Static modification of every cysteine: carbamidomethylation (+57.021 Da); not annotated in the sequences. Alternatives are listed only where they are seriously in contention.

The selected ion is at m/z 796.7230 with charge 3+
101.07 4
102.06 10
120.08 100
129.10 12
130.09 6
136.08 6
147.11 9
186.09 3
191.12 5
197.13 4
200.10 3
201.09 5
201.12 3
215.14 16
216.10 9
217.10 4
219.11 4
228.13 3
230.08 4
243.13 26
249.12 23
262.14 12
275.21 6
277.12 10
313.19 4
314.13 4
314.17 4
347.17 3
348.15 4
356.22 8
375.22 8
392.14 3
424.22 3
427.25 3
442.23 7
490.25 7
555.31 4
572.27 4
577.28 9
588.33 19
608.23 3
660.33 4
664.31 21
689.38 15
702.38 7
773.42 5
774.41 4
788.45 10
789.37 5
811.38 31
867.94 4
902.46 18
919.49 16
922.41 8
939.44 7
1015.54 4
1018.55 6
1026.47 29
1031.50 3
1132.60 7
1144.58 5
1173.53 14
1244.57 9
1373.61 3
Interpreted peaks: 147.11 y1 +K | 262.14 y2 +D | 375.22 y3 +L | 490.25 y4 +D | 577.28 y5 +S | 664.31 y6 +S | 811.38 y7 +F | 939.44 y8 +Q | 1026.47 y9 +S | 1173.53 y10 +F | 1244.57 y11 +A | 1373.61 y12 +E | 243.13 b2 +LE | 356.22 b3 +L | 427.25 b4 +A | 555.31 b5 +Q | 702.38 b6 +F | 773.42 b7 +A | 902.46 b8 +E | 1015.54 b9 +L | 1144.58 b10 +E | 129.10 y1-H2O | 130.09 y1-NH3 | 922.41 y8-NH3 | 215.14 a2 | 191.12 FA-CO internal | 200.10 AQ internal | 201.09 AE internal | 216.10 SQ internal | 219.11 FA internal | 313.19 LAQ internal | 314.17 ELA internal | 347.17 AQF internal | 348.15 FAE internal | 442.23 ELAQ internal | 101.07 Imm-Q | 102.06 Imm-E | 120.08 Imm-F
Assignment: LELAQFAELEAFSQFSSDLDK (99%)
Modified residues: none | Mass error: -2.6 ppm | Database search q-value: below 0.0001

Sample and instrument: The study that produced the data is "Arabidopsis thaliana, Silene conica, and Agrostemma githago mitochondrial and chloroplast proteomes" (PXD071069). Cleavage enzyme: trypsin. Tandem mass spectra were obtained on Q Exactive HF by means of HCD fragmentation.